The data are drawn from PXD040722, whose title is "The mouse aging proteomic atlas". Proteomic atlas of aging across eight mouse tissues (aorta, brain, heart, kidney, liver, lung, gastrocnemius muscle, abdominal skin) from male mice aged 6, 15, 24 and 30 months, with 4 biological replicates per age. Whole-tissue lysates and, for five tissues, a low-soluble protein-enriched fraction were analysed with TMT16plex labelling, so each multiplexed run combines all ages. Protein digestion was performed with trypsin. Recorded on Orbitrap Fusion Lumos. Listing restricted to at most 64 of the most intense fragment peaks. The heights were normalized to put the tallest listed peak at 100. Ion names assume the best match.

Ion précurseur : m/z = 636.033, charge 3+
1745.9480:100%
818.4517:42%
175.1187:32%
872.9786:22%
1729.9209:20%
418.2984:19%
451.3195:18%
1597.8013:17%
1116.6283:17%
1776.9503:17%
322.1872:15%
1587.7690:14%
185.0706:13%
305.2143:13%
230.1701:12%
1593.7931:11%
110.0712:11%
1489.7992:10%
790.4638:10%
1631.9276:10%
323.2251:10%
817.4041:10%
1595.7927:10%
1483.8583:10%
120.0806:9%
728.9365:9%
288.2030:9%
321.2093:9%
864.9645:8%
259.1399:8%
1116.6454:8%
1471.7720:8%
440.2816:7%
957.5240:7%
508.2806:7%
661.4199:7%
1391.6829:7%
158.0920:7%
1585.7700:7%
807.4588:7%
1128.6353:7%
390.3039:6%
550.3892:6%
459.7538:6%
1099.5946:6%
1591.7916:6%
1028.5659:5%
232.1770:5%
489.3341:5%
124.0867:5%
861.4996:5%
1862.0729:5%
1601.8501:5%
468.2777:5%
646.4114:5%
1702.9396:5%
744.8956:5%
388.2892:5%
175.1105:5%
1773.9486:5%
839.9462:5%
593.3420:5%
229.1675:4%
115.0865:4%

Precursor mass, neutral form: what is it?
1905.077 Da = 3 × (m/z − 1.00728).

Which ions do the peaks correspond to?
120.0806 imm F, 158.0920 y1-NH3+, 175.1187 y1+, 259.1399 y2-NH3+, 305.2143 cleaved tag, 390.3039 a1+, 418.2984 b1+, 489.3341 b2+, 593.3420 y5+, 661.4199 b4+, 744.8956 y14++, 790.4638 b5+, 807.4588 b13-NH3++, 818.4517 y7+, 861.4996 b6+, 957.5240 y8-NH3+, 1028.5659 y9-NH3+, 1099.5946 y10-NH3+, 1116.6283 y10+, 1471.7720 y14-NH3+, 1483.8583 b12+

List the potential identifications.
{"[TMTpro]-LATAEAARPQGLFTR": 0.99}

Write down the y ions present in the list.
y1, y5, y7, y10 and y14.

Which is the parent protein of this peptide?
Junctophilin-2 (Jph2, Q9ET78), residues 202 to 216.

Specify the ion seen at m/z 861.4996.
What appears at m/z 861.4996 is b6+, namely the first 6 residues (LATAEA), charge 1+.